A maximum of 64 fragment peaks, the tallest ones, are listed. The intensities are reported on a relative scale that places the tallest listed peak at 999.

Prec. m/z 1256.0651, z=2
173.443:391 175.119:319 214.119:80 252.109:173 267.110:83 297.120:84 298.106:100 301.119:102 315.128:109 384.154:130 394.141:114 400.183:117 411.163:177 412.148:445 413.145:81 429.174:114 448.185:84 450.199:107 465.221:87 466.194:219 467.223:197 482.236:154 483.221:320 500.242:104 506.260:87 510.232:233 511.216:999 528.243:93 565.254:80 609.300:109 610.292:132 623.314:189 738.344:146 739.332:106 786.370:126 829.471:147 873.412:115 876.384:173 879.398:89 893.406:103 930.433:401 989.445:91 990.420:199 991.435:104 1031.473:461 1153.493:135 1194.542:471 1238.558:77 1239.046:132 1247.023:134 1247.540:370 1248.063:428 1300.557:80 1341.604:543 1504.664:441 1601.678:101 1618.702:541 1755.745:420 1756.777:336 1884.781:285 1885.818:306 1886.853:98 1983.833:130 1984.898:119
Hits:
* QGENVVEHNYFYTGSYGVYER (confidence 99%)
Mods: none
Calculated monoisotopic mass: 2510.1139 Da
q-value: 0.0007
Precursor neutral mass: 2510.116 Da
Annotation: 175.119 [y1], 214.119 [int NV], 252.109 [int HN], 297.120 [b3-18], 298.106 [b3-17], 315.128 [b3], 400.183 [int GENV], 411.163 [b4-18], 412.148 [b4-17], 429.174 [b4], 450.199 [y3-17], 467.223 [y3], 483.221 [int YGVY], 500.242 [a5], 510.232 [b5-18], 511.216 [b5-17], 528.243 [b5], 609.300 [b6-18], 610.292 [b6-17], 623.314 [y5], 738.344 [b7-18], 739.332 [b7-17], 786.370 [y6], 873.412 [y7], 876.384 [b8-17], 893.406 [b8], 930.433 [y8], 989.445 [b9-18], 990.420 [b9-17], 1031.473 [y9], 1153.493 [b10-17], 1194.542 [y10], 1247.540 [prec-17^2], 1300.557 [b11-17], 1341.604 [y11], 1504.664 [y12], 1601.678 [y13-17], 1618.702 [y13], 1755.745 [y14]

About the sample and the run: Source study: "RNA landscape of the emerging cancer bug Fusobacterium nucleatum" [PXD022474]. The sample comes from Fusobacterium nucleatum subsp. nucleatum ATCC 23726. Recorded for this sample: strain: ATCC 23726. Proteins were subjected to digestion with trypsin. The peptide ions were fragmented by HCD; the mass spectrometer was Orbitrap Fusion.